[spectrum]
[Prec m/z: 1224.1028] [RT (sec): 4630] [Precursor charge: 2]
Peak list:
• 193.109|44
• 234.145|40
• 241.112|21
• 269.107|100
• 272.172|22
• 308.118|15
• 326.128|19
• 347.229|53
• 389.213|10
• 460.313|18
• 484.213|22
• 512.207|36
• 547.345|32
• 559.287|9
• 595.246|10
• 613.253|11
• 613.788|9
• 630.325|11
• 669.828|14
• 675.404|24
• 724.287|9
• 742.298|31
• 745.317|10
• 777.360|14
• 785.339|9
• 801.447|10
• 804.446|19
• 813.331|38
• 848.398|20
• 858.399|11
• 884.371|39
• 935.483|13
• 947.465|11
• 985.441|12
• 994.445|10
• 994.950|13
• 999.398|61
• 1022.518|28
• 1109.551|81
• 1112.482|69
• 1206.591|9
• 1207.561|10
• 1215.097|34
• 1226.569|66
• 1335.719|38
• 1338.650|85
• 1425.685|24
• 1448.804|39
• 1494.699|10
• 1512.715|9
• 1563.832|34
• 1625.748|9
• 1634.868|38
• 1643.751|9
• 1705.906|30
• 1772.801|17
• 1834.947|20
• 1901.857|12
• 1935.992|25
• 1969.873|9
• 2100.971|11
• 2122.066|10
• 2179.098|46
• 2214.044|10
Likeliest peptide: HMGWTEAADLIISSMEQSILSK (confident)
Modified residues: none | Theoretical neutral mass: 2446.1872 Da | Precursor error: +1.6 ppm | Cleavages seen: 18 of 21 | Order not fixed by the main ion series: H1-M2, S21-K22
Peak labels:
269.11,b2
1338.65,b12
1109.55,y10
1112.48,b10
999.40,b9
347.23,y3
2179.10,y20
234.15,y2
1448.80,y13
884.37,b8
1335.72,y12
813.33,b7
1634.87,y15
512.21,b4
1215.10,precursor-H2O 2+
1563.83,y14
547.35,y5
742.30,b6
1705.91,y16
1022.52,y9
1935.99,y18
1425.69,b13
675.40,y6
484.21,a4
241.11,a2
1834.95,y17
804.45,y7
326.13,b3
460.31,y4
1772.80,b16
308.12,b3-H2O
669.83,b12 2+
994.95,b18 2+ iso1
935.48,y8
985.44,b18-H2O 2+
613.25,b5
2100.97,b19
595.25,b5-H2O
1207.56,b11-H2O
2122.07,y19
994.45,b18 2+
1494.70,b14-H2O
2214.04,b20
724.29,b6-H2O
785.34,a7
1625.75,b15-H2O
1512.72,b14
1643.75,b15
1969.87,b18-H2O

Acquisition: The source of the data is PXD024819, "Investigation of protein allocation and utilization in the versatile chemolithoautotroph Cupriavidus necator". This sample is of Cupriavidus necator H16 origin. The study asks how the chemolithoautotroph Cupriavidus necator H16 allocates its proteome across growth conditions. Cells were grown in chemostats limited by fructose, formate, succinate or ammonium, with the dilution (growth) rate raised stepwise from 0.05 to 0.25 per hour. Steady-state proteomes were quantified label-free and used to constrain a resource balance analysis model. Conditions of this sample: strain: H16 (DSM 428); genome: GCA_000009285.2; material: whole cells; setting: chemostat steady state; medium: minimal medium, ammonium limitation (fructose carbon source); dilution rate: 0.20 per hour. Protein cleavage by trypsin. The peptide ions were fragmented by HCD; the mass spectrometer was Q Exactive HF.